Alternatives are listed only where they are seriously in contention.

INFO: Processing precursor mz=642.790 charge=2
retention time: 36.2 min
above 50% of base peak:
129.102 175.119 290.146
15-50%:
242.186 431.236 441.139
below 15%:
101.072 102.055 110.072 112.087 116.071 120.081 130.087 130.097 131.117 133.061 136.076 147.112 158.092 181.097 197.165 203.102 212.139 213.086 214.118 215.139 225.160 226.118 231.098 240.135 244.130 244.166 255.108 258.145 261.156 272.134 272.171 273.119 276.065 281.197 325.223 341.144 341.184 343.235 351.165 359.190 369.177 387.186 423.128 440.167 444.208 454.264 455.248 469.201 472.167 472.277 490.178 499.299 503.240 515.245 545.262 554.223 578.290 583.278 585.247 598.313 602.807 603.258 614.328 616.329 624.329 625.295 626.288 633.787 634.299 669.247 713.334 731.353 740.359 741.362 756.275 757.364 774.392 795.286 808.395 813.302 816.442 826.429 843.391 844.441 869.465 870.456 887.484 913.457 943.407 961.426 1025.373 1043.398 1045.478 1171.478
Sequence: LKTEGSDLC(+47.98)DR
Confidence: probable, 90%
Lower-ranked matches: none found
Explained intensity: 60% | Backbone bonds with an ion: 10 of 10 | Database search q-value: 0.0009 | From protein: Dolichyl-diphosphooligosaccharide--protein glycosyltransferase subunit 1 (Rpn1, Q91YQ5) | Residues: 538-548 | Taxon: Mus musculus | Measured neutral mass: 1283.565 Da | Residues whose order the peaks leave open: none
Assignments: [(102.055, "immonium E"), (112.087, "immonium R-NH3"), (158.092, "y1-NH3"), (175.119, "y1"), (203.102, "TE-CO internal"), (213.086, "TE-H2O internal"), (225.160, "b2-NH3"), (231.098, "TE internal"), (242.186, "b2"), (272.134, "y2-H2O"), (273.119, "y2-NH3"), (290.146, "y2"), (325.223, "b3-H2O"), (341.184, "KTE-H2O internal"), (343.235, "b3"), (359.190, "KTE internal"), (423.128, "y3-H2O"), (441.139, "y3"), (454.264, "b4-H2O"), (455.248, "b4-NH3"), (472.277, "b4"), (554.223, "y4"), (598.313, "b6-H2O"), (616.329, "b6"), (633.787, "precursor-H2O++"), (669.247, "y5"), (713.334, "b7-H2O"), (731.353, "b7"), (756.275, "y6"), (795.286, "y7-H2O"), (813.302, "y7"), (816.442, "a8"), (826.429, "b8-H2O"), (844.441, "b8"), (1025.373, "y9-H2O"), (1043.398, "y9"), (1171.478, "y10")]

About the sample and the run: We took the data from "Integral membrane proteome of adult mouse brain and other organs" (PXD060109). The specimen is from Mus musculus. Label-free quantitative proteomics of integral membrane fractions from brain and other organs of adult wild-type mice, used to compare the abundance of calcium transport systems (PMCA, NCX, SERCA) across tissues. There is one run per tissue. Experimental condition: genotype: wild type; material: lung; extract: integral membrane fraction (carbonate-extracted); time: adult. The protease used was trypsin.